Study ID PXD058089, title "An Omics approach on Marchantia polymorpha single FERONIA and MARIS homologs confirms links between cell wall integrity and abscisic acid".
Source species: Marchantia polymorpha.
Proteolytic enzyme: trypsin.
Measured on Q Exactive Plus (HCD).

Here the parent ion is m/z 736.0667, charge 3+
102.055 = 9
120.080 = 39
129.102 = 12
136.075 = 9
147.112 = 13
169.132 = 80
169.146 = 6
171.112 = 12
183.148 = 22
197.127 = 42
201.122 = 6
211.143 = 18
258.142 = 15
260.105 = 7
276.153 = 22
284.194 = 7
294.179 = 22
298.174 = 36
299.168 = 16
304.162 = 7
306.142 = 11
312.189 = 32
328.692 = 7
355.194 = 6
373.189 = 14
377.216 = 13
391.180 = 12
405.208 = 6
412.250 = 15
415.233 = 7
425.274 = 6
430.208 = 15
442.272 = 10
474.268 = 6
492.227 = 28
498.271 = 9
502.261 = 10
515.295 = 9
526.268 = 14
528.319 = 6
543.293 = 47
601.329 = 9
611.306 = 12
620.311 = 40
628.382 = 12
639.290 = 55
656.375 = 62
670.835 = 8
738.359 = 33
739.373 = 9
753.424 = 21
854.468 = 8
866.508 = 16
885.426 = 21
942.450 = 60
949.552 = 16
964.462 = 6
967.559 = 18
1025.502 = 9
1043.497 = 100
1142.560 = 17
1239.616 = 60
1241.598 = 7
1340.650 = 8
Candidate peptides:
- LGIQMLPITPVTGFVFTDEK - 0.99
Mods: none
Formula: C103H164N22O29S
Precursor mass error: +1.2 ppm
Explained intensity: 91%
Neutral mass: 2205.178 Da
Labelled peaks: 147.112 y1+ | 276.153 y2+ | 391.180 y3+ | 492.227 y4+ | 639.290 y5+ | 738.359 y6+ | 885.426 y7+ | 942.450 y8+ | 1043.497 y9+ | 1142.560 y10+ | 1239.616 y11+ | 620.311 y11++ | 1340.650 y12+ | 670.835 y12++ | 171.112 b2+ | 284.194 b3+ | 412.250 b4+ | 543.293 b5+ | 656.375 b6+ | 753.424 b7+ | 866.508 b8+ | 967.559 b9+ | 129.102 y1-H2O+ | 258.142 y2-H2O+ | 611.306 y11-H2O++ | 526.268 b5-NH3+ | 949.552 b9-H2O+ | 515.295 a5+ | 628.382 a6+ | 169.132 PV-CO internal | 183.148 LP-CO internal | 197.127 PV internal | 201.122 VT internal | 211.143 LP internal | 260.105 QM internal | 294.179 PIT-H2O internal | 298.174 TPV internal | 299.168 GIQ internal | 304.162 GFV internal | 306.142 TGF internal | 312.189 PIT internal | 355.194 PVTG internal | 373.189 IQM internal | 405.208 VTGF internal | 425.274 LPIT internal | 430.208 GIQM internal | 502.261 PVTGF internal | 601.329 PVTGFV internal | 102.055 imm E | 120.080 imm F